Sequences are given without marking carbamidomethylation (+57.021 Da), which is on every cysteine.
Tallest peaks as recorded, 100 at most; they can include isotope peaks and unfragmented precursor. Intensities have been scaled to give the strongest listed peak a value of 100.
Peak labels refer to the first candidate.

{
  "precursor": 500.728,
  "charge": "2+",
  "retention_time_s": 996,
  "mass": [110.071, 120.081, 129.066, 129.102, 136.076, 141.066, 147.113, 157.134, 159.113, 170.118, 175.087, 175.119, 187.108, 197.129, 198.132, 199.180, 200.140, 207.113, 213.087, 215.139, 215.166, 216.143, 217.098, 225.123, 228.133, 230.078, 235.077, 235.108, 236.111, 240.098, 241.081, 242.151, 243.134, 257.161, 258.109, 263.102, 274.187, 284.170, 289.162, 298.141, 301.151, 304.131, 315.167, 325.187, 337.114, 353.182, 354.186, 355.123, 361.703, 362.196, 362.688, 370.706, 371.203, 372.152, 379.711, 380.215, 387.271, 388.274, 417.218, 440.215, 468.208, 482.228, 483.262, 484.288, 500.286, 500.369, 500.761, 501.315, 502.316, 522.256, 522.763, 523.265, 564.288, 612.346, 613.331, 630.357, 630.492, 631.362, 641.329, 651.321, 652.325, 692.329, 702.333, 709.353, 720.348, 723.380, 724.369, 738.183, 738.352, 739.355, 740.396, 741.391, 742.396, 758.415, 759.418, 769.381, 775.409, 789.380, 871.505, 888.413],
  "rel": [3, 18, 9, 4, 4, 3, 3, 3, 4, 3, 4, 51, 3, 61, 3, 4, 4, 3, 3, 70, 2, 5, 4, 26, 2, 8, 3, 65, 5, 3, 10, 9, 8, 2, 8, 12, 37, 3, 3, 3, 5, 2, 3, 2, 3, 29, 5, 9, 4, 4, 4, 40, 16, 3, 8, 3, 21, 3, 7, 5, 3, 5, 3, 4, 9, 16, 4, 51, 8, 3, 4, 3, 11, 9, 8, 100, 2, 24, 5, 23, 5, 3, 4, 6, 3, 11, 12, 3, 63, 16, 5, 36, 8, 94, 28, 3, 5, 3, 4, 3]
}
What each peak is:
175.119: y1 +R
289.162: y2 +N
417.218: y3 +Q
564.288: y4 +F
651.321: y5 +S
738.352: y6 +S
263.102: b2 +DF
720.348: y6-H2O
235.108: a2
120.081: immonium F
236.111: a2 iso1
652.325: y5 iso1
739.355: y6 iso1
Hits:
* DFSSFQNR: 0.99
Chemical formula: C43H61N13O15; Observed mass: 999.441 Da

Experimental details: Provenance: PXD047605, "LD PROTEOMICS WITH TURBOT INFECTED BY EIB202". Biological source: Scophthalmus maximus. Sample details: material: liver lipid droplets; time: 48 hours post-injection; treatment: PBS injection (control). Digestion protease: trypsin. The fragmentation method was HCD, and the measurements were made on Q Exactive HF.